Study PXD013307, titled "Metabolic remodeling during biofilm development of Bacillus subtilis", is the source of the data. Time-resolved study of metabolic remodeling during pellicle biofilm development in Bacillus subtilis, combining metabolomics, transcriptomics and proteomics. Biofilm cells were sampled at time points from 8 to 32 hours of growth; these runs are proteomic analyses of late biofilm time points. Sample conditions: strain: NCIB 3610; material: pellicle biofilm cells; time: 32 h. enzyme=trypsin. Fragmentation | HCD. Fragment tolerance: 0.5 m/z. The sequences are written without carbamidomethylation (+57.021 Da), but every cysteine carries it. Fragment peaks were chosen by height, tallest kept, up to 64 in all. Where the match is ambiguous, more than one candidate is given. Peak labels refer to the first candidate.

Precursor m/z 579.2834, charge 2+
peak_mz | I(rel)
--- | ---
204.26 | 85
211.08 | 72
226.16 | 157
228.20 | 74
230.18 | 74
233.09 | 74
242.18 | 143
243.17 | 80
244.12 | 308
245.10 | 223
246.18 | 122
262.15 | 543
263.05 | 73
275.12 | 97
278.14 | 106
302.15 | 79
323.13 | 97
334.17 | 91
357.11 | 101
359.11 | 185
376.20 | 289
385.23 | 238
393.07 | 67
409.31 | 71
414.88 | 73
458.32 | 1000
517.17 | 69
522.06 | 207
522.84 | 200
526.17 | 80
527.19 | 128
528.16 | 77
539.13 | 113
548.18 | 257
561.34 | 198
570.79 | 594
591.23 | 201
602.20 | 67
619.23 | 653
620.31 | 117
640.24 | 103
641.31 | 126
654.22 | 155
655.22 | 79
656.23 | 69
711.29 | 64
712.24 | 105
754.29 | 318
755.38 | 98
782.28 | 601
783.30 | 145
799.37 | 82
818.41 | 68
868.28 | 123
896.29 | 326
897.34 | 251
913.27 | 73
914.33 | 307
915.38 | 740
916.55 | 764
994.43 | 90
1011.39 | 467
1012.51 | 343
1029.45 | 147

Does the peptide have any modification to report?
No modifications to list.

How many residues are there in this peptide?
The peptide is 9 residues long.

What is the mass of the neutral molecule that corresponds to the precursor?
1156.552 Da = 2 × (m/z − 1.00728).

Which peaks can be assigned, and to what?
ion	m/z
y2 +DK	262.15
y3 +N	376.20
y4 +Y	539.13
b3 +RVE	385.23
b4 +Y	548.18
b5 +A	619.23
b6 +Y	782.28
b7 +N	896.29
b8 +D	1011.39
y3-NH3	359.11
b5-NH3	602.20
b8-NH3	994.43
a2	228.20
a3	357.11
a5	591.23
b5 M+1	620.31
b6 M+1	783.30
b8 M+1	1012.51

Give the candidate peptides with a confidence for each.
RVEYAYNDK, probability 99%

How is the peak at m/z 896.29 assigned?
mz=896.29; ion=b7; description=the first 7 residues (RVEYAYN), charge 1+

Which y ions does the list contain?
y2, y3 and y4.

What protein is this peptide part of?
DNA gyrase subunit B (gyrB, P05652), residues 545 to 553.

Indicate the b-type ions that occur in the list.
b3, b4, b5, b6, b7 and b8.